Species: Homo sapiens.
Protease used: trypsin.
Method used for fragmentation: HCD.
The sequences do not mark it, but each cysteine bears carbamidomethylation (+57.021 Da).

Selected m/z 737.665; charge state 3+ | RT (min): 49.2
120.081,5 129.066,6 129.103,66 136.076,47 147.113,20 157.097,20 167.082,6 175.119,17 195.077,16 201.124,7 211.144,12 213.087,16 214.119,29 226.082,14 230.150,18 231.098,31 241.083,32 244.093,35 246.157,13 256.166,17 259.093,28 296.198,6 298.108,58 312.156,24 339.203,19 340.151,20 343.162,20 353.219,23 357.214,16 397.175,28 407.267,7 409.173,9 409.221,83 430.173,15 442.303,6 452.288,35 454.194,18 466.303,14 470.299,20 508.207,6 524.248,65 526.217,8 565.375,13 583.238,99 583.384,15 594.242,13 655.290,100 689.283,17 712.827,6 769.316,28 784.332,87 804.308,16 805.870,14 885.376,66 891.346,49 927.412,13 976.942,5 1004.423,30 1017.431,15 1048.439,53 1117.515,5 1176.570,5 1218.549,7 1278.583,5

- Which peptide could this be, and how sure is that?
  1) EEVNEWFTKYTEMDYAR, almost certain

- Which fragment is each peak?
  120.081 -> imm. F | 136.076 -> imm. Y | 175.119 -> y1 | 214.119 -> internal-VN | 226.082 -> internal-NE-H2O | 230.150 -> internal-TK | 231.098 -> a2 | 241.083 -> b2-H2O | 244.093 -> internal-NE | 246.157 -> y2 | 259.093 -> b2 | 340.151 -> b3-H2O | 343.162 -> internal-EVN | 409.221 -> y3 | 430.173 -> internal-NEW | 454.194 -> b4-H2O | 524.248 -> y4 | 583.238 -> b5-H2O | 655.290 -> y5 | 712.827 -> y11++ | 769.316 -> b6-H2O | 784.332 -> y6 | 805.870 -> y12++ | 885.376 -> y7 | 927.412 -> y14++ | 976.942 -> y15++ | 1017.431 -> b8-H2O | 1048.439 -> y8

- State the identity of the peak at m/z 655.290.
  m/z 655.290 is labelled y5, which refers to the last 5 residues (MDYAR), charge 1+.

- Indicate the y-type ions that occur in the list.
  y1, y2, y3, y4, y5, y6, y7, y8, y11, y12, y14 and y15.